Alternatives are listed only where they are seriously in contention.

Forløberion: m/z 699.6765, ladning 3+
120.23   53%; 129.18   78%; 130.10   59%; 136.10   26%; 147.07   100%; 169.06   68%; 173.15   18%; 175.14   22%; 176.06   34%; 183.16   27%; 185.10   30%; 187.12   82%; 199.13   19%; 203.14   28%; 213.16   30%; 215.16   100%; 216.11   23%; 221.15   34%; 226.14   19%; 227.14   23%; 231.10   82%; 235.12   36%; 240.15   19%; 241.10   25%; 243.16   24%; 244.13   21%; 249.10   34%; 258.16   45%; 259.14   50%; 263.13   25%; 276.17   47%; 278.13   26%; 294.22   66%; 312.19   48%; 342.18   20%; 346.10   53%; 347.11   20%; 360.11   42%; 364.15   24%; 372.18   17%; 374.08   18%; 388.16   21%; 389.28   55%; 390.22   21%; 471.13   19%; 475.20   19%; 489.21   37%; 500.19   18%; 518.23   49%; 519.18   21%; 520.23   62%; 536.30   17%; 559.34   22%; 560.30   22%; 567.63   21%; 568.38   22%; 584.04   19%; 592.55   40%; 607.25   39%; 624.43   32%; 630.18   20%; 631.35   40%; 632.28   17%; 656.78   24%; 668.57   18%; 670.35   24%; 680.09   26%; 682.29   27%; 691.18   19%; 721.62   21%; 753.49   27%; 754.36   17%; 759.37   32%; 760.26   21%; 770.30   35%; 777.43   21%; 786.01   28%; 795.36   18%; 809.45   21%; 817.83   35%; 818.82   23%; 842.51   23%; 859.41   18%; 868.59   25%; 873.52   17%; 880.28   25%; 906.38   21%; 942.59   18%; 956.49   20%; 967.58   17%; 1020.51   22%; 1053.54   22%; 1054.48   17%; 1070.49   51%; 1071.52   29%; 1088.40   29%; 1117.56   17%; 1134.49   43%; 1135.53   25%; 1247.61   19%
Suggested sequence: VDFTEEEINNM[Oxidation]KIELEK, confident, 99%
Bond coverage: 14 of 16
Organism: Mus musculus
Order not fixed by the main ion series: V1-D2
Annotated peaks:
m/z 120.23: imm(F)
m/z 129.18: y(1)-H2O
m/z 147.07: y(1)
m/z 187.12: a(2)
m/z 215.16: b(2)
m/z 276.17: y(2)
m/z 372.18: y(3)-NH3
m/z 389.28: y(3)
m/z 518.23: y(4)
m/z 519.18: y(4) 13C
m/z 624.43: y(10) 2+
m/z 631.35: y(5)
m/z 632.28: y(5) 13C
m/z 753.49: y(12) 2+
m/z 759.37: y(6)
m/z 817.83: y(13) 2+
m/z 868.59: y(14) 2+
m/z 906.38: y(7)
m/z 1020.51: y(8)
m/z 1117.56: y(9)-NH3
m/z 1134.49: y(9)
m/z 1135.53: y(9) 13C
m/z 1247.61: y(10)

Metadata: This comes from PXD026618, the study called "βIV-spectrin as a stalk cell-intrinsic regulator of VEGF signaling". The sample was obtained from Mus musculus. The sample: material: endothelial cells. The instrument was Orbitrap Fusion Lumos. Fragment masses are of low resolution, good to about 0.5 m/z.